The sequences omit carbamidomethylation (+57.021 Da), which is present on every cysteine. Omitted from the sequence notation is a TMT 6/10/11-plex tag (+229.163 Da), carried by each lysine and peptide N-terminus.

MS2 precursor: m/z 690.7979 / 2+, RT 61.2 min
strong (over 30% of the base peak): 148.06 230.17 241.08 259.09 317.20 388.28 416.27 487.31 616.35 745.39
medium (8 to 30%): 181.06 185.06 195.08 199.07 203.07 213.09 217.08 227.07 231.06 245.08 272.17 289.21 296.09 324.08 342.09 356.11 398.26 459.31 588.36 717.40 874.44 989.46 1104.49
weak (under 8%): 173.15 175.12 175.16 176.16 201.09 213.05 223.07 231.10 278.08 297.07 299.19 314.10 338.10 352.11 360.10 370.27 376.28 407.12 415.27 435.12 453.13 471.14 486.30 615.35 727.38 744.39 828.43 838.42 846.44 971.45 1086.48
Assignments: 148.06 -> y1 +E, 317.20 -> b1 +S, 416.27 -> b2 +V, 487.31 -> b3 +A, 616.35 -> b4 +E, 745.39 -> b5 +E, 874.44 -> b6 +E, 989.46 -> b7 +D, 1104.49 -> b8 +D, 259.09 -> y2-H2O, 398.26 -> b2-H2O, 727.38 -> b5-H2O, 971.45 -> b7-H2O, 1086.48 -> b8-H2O, 289.21 -> a1, 388.28 -> a2, 459.31 -> a3, 588.36 -> a4, 717.40 -> a5, 846.44 -> a6, 201.09 -> int. AE, 203.07 -> int. DD-CO, 217.08 -> int. ED-CO, 227.07 -> int. ED-H2O, 231.06 -> int. DD, 245.08 -> int. ED, 342.09 -> int. EDD-H2O, 360.10 -> int. EDD, 230.17 -> whole tag
Likeliest peptide: SVAEEEDDEE
ID confidence: secure, 99%
PTMs: only the fixed ones | Formula: C52[13C]4H86N11[15N]O28 | Calculated monoisotopic mass: 1379.5779 Da | Explained intensity: 75% | Bond coverage: 9 of 9 | Protein match: Nucleolin (Ncl, P09405) | Location: 238-247 | Species: Mus musculus | Neutral mass: 1379.581 Da | Specificity: one end was not made by the enzyme

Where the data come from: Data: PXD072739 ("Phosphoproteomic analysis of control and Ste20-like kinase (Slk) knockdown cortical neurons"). The sample derives from Mus musculus. The sample: material: cultured cortical neurons; time: 14-15 days in vitro; medium: Basal Medium Eagle with B-27, FBS, glucose, L-glutamine; extract: phosphopeptide enrichment; mixed conditions: control vector (channels 126-128C) and Slk knockdown shRNA (channels 129N-131). The enzyme used for digestion was trypsin. The mass spectrometer used was Q Exactive, with HCD as the fragmentation method.